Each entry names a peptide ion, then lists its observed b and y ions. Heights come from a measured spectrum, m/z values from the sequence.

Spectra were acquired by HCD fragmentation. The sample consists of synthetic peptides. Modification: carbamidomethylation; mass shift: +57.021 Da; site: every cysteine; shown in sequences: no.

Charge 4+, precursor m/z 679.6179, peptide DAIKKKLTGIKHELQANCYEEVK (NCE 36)
- [147.113, 100] [y1]
- [246.181, 82] [y2]
- [187.071, 54] [b2]
- [667.330, 46] [y5]
- [504.266, 45] [y4]
- [525.991, 40] [b14³⁺]
- [827.360, 37] [y6]
- [375.224, 30] [y3]
- [941.403, 29] [y7]
- [568.677, 28] [b15³⁺]
- [1012.440, 27] [y8]
- [788.483, 23] [b14²⁺]
- [488.296, 22] [b13³⁺]
- [731.941, 21] [b13²⁺]
- [630.370, 18] [b17³⁺]
- [399.266, 18] [b7²⁺]
- [300.155, 17] [b3]
- [592.356, 15] [b16³⁺]
- [342.724, 14] [b6²⁺]
- [449.790, 14] [b8²⁺]
- [556.345, 12] [b5]
- [797.524, 11] [b7]
- [888.031, 10] [b16²⁺]
- [852.512, 10] [b15²⁺]
- [534.842, 10] [b10²⁺]
- [414.184, 9] [y6²⁺]
- [683.714, 7] [b18³⁺]
- [945.052, 7] [b17²⁺]
- [1140.499, 7] [y9]
- [760.346, 6] [y12²⁺]
- [598.890, 6] [b11²⁺]
- [1068.678, 5] [b10]
- [471.205, 5] [y7²⁺]
- [1025.067, 4] [b18²⁺]
- [806.105, 4] [y20³⁺]
- [1016.512, 4] [y17²⁺]
- [1253.583, 3] [y10]

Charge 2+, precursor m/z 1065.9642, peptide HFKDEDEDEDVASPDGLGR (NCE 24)
- [997.435, 100] [y18²⁺]
- [402.246, 86] [y4]
- [285.135, 85] [b2]
- [1115.533, 71] [y11]
- [1729.682, 62] [b15]
- [614.326, 59] [y6]
- [1846.794, 54] [y17]
- [923.901, 53] [y17²⁺]
- [772.395, 47] [y8]
- [1603.672, 45] [y15]
- [1718.699, 44] [y16]
- [1359.534, 43] [b11]
- [701.358, 42] [y7]
- [1430.571, 32] [b12]

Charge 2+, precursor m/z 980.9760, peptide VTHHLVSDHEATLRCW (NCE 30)
- [588.325, 100] [b5]
- [1072.499, 99] [y8]
- [475.241, 92] [b4]
- [812.388, 87] [y13²⁺]
- [1274.558, 81] [y10]
- [1373.627, 81] [y11]
- [338.182, 80] [b3]
- [880.918, 78] [y14²⁺]
- [1486.711, 59] [y12]
- [687.394, 54] [b6]
- [889.453, 44] [b8]
- [806.398, 35] [y6]
- [1623.770, 26] [y13]
- [931.442, 23] [y15²⁺]
- [935.440, 21] [y7]
- [1187.526, 21] [y9]
- [521.229, 17] [y3]
- [735.361, 16] [y5]
- [798.916, 14] [b14²⁺]
- [1155.554, 12] [b10]
- [634.313, 11] [y4]
- [878.931, 8] [b15²⁺]
- [774.426, 7] [b7]
- [743.859, 7] [y12²⁺]
- [1026.512, 7] [b9]
- [365.128, 7] [y2]
- [1226.591, 5] [b11]
- [1440.723, 3] [b13]
- [201.123, 2] [b2]
- [637.783, 1] [y10²⁺]

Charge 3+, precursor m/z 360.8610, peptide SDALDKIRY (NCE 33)
- [694.388, 100] [y5]
- [579.361, 58] [y4]
- [451.266, 40] [y3]
- [807.472, 23] [y6]
- [338.182, 21] [y2]
- [404.240, 14] [y6²⁺]
- [203.066, 13] [b2]
- [347.698, 13] [y5²⁺]
- [439.758, 9] [y7²⁺]
- [182.081, 7] [y1]
- [290.184, 6] [y4²⁺]
- [497.272, 4] [y8²⁺]
- [274.103, 2] [b3]

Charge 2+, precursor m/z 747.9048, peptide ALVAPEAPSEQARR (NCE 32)
- [570.791, 100] [y10²⁺]
- [284.197, 83] [b3]
- [185.128, 64] [b2]
- [457.744, 63] [y8²⁺]
- [606.310, 59] [y11²⁺]
- [1140.576, 48] [y10]
- [655.844, 38] [y12²⁺]
- [175.119, 28] [y1]
- [843.443, 20] [y7]
- [355.234, 16] [b4]
- [1211.613, 13] [y11]
- [914.480, 12] [y8]
- [530.316, 12] [y4]
- [422.225, 11] [y7²⁺]
- [1320.691, 8] [b13]
- [712.386, 7] [y13²⁺]
- [1043.523, 4] [y9]
- [652.366, 4] [b7]
- [581.329, 3] [b6]
- [402.257, 2] [y3]
- [522.265, 2] [y9²⁺]
- [659.358, 1] [y5]
- [746.390, 1] [y6]
- [452.287, 1] [b5]
- [965.494, 1] [b10]
- [331.220, 1] [y2]

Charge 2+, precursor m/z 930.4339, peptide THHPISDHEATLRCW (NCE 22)
- [811.381, 100] [y13²⁺]
- [376.173, 66] [b3]
- [1484.695, 39] [y12]
- [1072.499, 15] [y8]
- [788.369, 14] [b7]
- [239.114, 14] [b2]
- [742.851, 6] [y12²⁺]
- [806.398, 5] [y6]
- [879.910, 4] [y14²⁺]
- [828.389, 4] [b14²⁺]
- [1274.558, 4] [y10]
- [1621.754, 4] [y13]
- [586.310, 4] [b5]
- [748.374, 3] [b13²⁺]
- [935.440, 2] [y7]
- [1187.526, 2] [y9]
- [365.128, 2] [y2]
- [1054.470, 1] [b9]

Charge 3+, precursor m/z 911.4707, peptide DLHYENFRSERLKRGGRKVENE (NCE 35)
- [366.177, 100] [b3]
- [721.421, 33] [y12²⁺]
- [888.453, 31] [y8]
- [618.309, 18] [y5]
- [829.458, 14] [y14²⁺]
- [529.241, 14] [b4]
- [724.339, 14] [b11²⁺]
- [148.060, 13] [y1]
- [643.370, 12] [y11²⁺]
- [658.283, 12] [b5]
- [831.432, 11] [y7]
- [1102.586, 11] [y18²⁺]
- [844.929, 11] [b13²⁺]

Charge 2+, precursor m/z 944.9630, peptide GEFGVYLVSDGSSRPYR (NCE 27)
- [822.422, 100] [y7]
- [851.931, 60] [y15²⁺]
- [1067.504, 24] [b10]
- [435.235, 23] [y3]
- [865.445, 20] [b8]
- [766.377, 15] [b7]
- [700.352, 13] [y12²⁺]
- [175.119, 13] [y1]
- [490.230, 12] [b5]
- [1454.691, 11] [b14]
- [653.293, 10] [b6]
- [1024.481, 8] [y9]
- [391.161, 8] [b4]
- [1123.549, 7] [y10]
- [778.397, 6] [y14²⁺]
- [1714.807, 5] [b16]
- [937.449, 3] [y8]
- [1399.696, 3] [y12]
- [562.278, 3] [y10²⁺]
- [1236.633, 2] [y11]
- [618.820, 2] [y11²⁺]
- [678.368, 2] [y5]
- [334.140, 2] [b3]

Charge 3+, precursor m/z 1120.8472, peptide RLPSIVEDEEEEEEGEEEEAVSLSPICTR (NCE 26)
- [933.482, 100] [y8]
- [733.366, 90] [y6]
- [646.334, 75] [y5]
- [846.450, 32] [y7]
- [1032.551, 30] [y9]
- [1103.588, 19] [y10]
- [666.430, 16] [b6]
- [1164.995, 15] [b20²⁺]
- [1129.477, 12] [b19²⁺]
- [436.197, 12] [y3]
- [270.192, 10] [b2]
- [1297.627, 10] [b11]
- [1684.755, 10] [b14]
- [1232.630, 9] [y11]
- [567.361, 9] [b5]
- [1555.712, 9] [b13]
- [795.472, 9] [b7]
- [1000.434, 8] [b17²⁺]
- [1168.584, 8] [b10]
- [1039.542, 8] [b9]
- [1064.956, 7] [b18²⁺]
- [1361.673, 7] [y12]
- [1426.670, 7] [b12]
- [935.913, 7] [b16²⁺]
- [1214.530, 7] [b21²⁺]
- [910.499, 6] [b8]
- [276.167, 5] [y2]
- [175.119, 4] [y1]
- [1490.716, 4] [y13]
- [778.360, 4] [b13²⁺]
- [842.881, 4] [b14²⁺]
- [1676.780, 3] [y15]
- [713.838, 3] [b12²⁺]
- [871.392, 3] [b15²⁺]
- [1870.819, 3] [b16]
- [454.277, 3] [b4]
- [549.281, 2] [y4]
- [1741.776, 2] [b15]
- [1358.104, 2] [b24²⁺]
- [1258.046, 1] [b22²⁺]
- [649.317, 1] [b11²⁺]

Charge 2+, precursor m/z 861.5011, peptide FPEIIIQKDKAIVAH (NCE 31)
- [156.077, 100] [y1]
- [227.114, 42] [y2]
- [374.171, 29] [b3]
- [600.339, 28] [b5]
- [326.182, 25] [y3]
- [1122.663, 22] [y10]
- [487.255, 22] [b4]
- [1235.747, 16] [y11]
- [881.520, 14] [y8]
- [787.967, 13] [y14²⁺]
- [1009.579, 12] [y9]
- [245.128, 11] [b2]
- [1495.888, 11] [b13]
- [753.425, 10] [y7]
- [642.372, 8] [b11²⁺]
- [618.377, 8] [y11²⁺]
- [783.966, 8] [b14²⁺]
- [1084.604, 6] [b9]
- [439.266, 6] [y4]
- [1477.874, 6] [y13]
- [638.398, 6] [y6]
- [510.303, 5] [y5]
- [841.482, 5] [b7]

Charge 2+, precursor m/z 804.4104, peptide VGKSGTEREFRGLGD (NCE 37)
- [664.341, 100] [y6]
- [737.892, 80] [b14²⁺]
- [624.328, 62] [b11²⁺]
- [475.246, 46] [y8²⁺]
- [944.480, 44] [b9]
- [372.224, 43] [b4]
- [726.365, 35] [y13²⁺]
- [191.066, 31] [y2]
- [754.876, 29] [y14²⁺]
- [793.384, 28] [y7]
- [285.192, 26] [b3]
- [662.318, 24] [y12²⁺]
- [815.437, 21] [b8]
- [618.802, 20] [y11²⁺]
- [517.273, 18] [y5]
- [134.045, 17] [y1]
- [659.336, 13] [b7]
- [949.485, 12] [y8]
- [1091.548, 10] [b10]
- [157.097, 9] [b2]

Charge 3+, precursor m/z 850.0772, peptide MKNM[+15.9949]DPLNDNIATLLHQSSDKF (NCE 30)
- [956.992, 100] [y17²⁺]
- [850.921, 83] [b15²⁺]
- [636.248, 75] [b5]
- [848.390, 75] [y7]
- [1246.643, 68] [y11]
- [737.388, 62] [y13²⁺]
- [961.474, 59] [y8]
- [166.086, 58] [y1]
- [623.825, 47] [y11²⁺]
- [1175.605, 45] [y10]
- [260.143, 44] [b2]
- [1145.044, 42] [y20²⁺]
- [583.272, 40] [y5]
- [294.181, 36] [y2]
- [1074.558, 35] [y9]
- [1014.505, 34] [y18²⁺]
- [711.331, 32] [y6]
- [908.465, 28] [y16²⁺]
- [1088.023, 28] [y19²⁺]

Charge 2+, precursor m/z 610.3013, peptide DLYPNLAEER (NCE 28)
- [828.421, 100] [y7]
- [414.714, 46] [y7²⁺]
- [496.246, 29] [y8²⁺]
- [229.118, 26] [b2]
- [991.484, 12] [y8]
- [731.368, 8] [y6]
- [504.241, 8] [y4]
- [617.325, 5] [y5]
- [392.182, 5] [b3]
- [304.162, 3] [y2]
- [433.204, 3] [y3]
- [175.119, 2] [y1]
- [716.361, 1] [b6]
- [366.188, 1] [y6²⁺]
- [489.234, 1] [b4]